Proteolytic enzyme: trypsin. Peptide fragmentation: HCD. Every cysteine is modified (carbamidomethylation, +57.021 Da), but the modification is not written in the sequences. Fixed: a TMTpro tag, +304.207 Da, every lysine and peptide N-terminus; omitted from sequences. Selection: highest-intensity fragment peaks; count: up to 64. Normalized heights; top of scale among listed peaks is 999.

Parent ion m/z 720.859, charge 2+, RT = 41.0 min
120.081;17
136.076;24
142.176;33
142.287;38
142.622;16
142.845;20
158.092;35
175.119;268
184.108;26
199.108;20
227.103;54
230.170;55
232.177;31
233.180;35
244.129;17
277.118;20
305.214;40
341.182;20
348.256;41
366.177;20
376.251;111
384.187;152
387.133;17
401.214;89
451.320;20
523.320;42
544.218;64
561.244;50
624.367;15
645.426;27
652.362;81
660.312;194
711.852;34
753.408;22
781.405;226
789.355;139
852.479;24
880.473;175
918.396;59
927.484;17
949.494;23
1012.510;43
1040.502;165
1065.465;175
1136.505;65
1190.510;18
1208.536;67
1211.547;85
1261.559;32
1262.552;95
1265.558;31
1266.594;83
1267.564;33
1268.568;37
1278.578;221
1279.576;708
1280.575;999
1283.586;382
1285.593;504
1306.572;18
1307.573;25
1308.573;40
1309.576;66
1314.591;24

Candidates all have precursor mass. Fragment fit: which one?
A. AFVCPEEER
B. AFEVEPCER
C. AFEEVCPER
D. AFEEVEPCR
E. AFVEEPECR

C = AFEEVCPER. The number of matched b and y ions is 6 for A, 10 for B, 14 for C, 12 for D and 8 for E.

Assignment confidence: almost certain
Annotation:
120.08 → imm(F)
158.09 → y1-NH3
175.12 → y1
305.21 → intact tag
348.26 → a1
376.25 → b1
384.19 → y3-NH3
387.13 → internal CPE
401.21 → y3
523.32 → b2
544.22 → y4-NH3
561.24 → y4
624.37 → a3
652.36 → b3
660.31 → y5
711.85 → prec-H2O^2
753.41 → a4
781.41 → b4
789.36 → y6
852.48 → a5
880.47 → b5
918.40 → y7
1012.51 → a6
1040.50 → b6
1065.47 → y8
1266.59 → b8